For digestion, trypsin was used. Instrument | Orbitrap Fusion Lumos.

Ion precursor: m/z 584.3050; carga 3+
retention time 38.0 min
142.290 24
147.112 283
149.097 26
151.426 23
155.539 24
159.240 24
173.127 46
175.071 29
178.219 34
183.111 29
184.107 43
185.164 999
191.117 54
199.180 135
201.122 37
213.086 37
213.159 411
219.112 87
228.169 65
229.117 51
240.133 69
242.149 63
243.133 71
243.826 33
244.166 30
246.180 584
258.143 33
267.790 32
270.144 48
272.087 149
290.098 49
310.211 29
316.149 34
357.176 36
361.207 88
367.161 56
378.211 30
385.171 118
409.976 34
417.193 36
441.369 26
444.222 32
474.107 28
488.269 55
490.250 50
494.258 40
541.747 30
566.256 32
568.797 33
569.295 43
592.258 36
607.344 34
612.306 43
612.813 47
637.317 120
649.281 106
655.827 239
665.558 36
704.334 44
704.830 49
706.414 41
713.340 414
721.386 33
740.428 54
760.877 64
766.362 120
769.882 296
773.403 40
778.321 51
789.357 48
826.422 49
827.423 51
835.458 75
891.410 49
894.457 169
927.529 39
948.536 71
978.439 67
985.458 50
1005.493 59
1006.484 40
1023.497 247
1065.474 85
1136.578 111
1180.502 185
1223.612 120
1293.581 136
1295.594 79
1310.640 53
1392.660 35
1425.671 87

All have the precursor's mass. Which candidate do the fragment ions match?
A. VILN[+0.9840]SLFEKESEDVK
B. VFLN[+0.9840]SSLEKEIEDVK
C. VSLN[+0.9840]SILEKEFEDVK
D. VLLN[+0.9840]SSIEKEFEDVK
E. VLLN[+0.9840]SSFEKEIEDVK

D; VLLN[+0.9840]SSIEKEFEDVK.

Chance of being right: 99%
Peak assignments: y1 at 147.112, y2 at 246.180, y3 at 361.207, y4 at 490.250, y5 at 637.317, y6 at 766.362, y7 at 894.457, y8 at 1023.497, y9 at 1136.578, y9++ at 568.797, y10 at 1223.612, y10++ at 612.306, y11 at 1310.640, y11++ at 655.827, y12 at 1425.671, y12++ at 713.340, y13++ at 769.882, y14++ at 826.422, b2 at 213.159, y2-H2O at 228.169, y8-H2O at 1005.493, y12-H2O++ at 704.334, y12-NH3++ at 704.830, y13-H2O++ at 760.877, a2 at 185.164, int. SI-CO at 173.127, int. SS at 175.071, int. SI-H2O at 183.111, int. SI at 201.122, int. LN[+0.9840] at 229.117, int. EK-H2O at 240.133, int. IE at 243.133, int. EK at 258.143, int. N[+0.9840]SS-H2O at 272.087, int. N[+0.9840]SS at 290.098, int. LN[+0.9840]S at 316.149, y9++ isotope at 569.295, y10++ isotope at 612.813